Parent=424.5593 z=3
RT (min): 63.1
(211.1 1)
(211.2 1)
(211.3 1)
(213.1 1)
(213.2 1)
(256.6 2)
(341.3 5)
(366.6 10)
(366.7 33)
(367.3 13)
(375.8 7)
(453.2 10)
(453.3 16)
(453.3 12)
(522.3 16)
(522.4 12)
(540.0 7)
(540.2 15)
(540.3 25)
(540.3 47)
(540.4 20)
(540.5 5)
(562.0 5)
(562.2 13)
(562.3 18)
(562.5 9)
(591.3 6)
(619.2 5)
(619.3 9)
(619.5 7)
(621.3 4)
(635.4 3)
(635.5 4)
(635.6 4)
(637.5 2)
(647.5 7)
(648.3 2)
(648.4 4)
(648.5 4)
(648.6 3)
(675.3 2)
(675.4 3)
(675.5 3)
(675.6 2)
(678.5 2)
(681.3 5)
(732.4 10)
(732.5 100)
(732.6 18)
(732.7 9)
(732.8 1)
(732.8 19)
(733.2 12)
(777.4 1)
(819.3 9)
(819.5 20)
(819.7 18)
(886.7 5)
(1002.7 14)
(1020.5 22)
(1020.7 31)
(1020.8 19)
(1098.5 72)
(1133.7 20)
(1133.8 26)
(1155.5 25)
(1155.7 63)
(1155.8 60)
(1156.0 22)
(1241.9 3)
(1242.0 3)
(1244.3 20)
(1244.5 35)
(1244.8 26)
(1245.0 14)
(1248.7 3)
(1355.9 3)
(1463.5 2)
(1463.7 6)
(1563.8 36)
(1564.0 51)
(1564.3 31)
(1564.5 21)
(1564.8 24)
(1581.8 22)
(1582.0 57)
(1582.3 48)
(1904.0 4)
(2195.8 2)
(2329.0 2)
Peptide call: no peptide assigned
Precursor neutral mass: 1270.656 Da

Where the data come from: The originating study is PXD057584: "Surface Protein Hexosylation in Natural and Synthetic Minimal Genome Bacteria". The study's record names Mycoplasmoides genitalium G37 and Mycoplasma mycoides subsp. capri str. GM12. Sample details: strain: JCVI-Syn3A; material: membrane-enriched cell fraction; genotype: synthetic minimal genome; medium: SP4 medium with 3 mg/mL maltose; time: stationary phase; extract: trypsin/Lys-C digest, C18 cleanup. Digestion was done with trypsin. The mass spectrometer used for acquisition was LTQ Orbitrap Velos Pro. The fragment scans are low resolution (about ±0.5 m/z).